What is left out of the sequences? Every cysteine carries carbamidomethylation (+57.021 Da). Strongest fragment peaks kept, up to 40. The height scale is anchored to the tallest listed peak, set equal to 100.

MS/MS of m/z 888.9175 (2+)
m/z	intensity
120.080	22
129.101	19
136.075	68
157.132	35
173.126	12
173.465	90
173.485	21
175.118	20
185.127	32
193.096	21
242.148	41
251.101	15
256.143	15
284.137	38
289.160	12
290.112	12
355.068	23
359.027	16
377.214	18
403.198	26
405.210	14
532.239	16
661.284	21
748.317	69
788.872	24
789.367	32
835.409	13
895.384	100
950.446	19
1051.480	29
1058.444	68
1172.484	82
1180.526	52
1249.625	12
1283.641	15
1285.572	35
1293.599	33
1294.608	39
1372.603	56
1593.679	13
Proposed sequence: ALGYSLNYFSEENGGR
How sure: 99%
Modified residues: none; Elemental formula: C78H113N21O27; Precursor mass error: +5.0 ppm; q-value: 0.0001; Protein match: Collagen alpha-6(VI) chain (H4Q32_017381, A0ABQ8LZM1); Residues: 1002-1017; Taxon: Labeo rohita; Residues whose order the peaks leave open: A1-L2
Labelled peaks: 175.118 y1; 289.160 y3; 403.198 y4; 532.239 y5; 661.284 y6; 748.317 y7; 895.384 y8; 1058.444 y9; 1172.484 y10; 1285.572 y11; 1372.603 y12; 185.127 b2; 242.148 b3; 405.210 b4; 157.132 a2; 377.214 a4; 251.101 int YS; 120.080 immonium F; 136.075 immonium Y

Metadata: The sample was prepared from Labeo rohita. Digestion: trypsin. Instrument = Orbitrap Fusion; fragmentation = HCD.